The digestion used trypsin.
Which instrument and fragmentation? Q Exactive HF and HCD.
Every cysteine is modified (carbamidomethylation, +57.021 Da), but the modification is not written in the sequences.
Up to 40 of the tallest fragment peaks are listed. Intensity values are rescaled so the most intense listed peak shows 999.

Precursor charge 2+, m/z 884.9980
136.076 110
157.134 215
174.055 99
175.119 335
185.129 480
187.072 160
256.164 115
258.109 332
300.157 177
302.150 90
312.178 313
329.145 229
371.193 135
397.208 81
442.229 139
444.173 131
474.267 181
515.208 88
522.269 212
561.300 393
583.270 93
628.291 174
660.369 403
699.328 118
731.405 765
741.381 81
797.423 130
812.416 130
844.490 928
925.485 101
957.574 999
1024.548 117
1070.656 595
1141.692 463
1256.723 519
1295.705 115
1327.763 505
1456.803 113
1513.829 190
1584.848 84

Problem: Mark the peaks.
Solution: 175.119 [y1 +R], 474.267 [y4 +GLE], 561.300 [y5 +S], 660.369 [y6 +V], 731.405 [y7 +A], 844.490 [y8 +L], 957.574 [y9 +L], 1070.656 [y10 +L], 1141.692 [y11 +A], 1256.723 [y12 +D], 1327.763 [y13 +A], 1456.803 [y14 +E], 1513.829 [y15 +G], 1584.848 [y16 +A], 185.129 [b2 +LA], 256.164 [b3 +A], 442.229 [b5 +GE], 628.291 [b7 +AD], 699.328 [b8 +A], 812.416 [b9 +L], 157.134 [a2], 187.072 [int(GE)], 258.109 [int(AGE)], 300.157 [int(DAL)], 329.145 [int(AAGE)], 371.193 [int(ADAL)]

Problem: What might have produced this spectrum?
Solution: LAAGEADALLLAVSGLER (99%)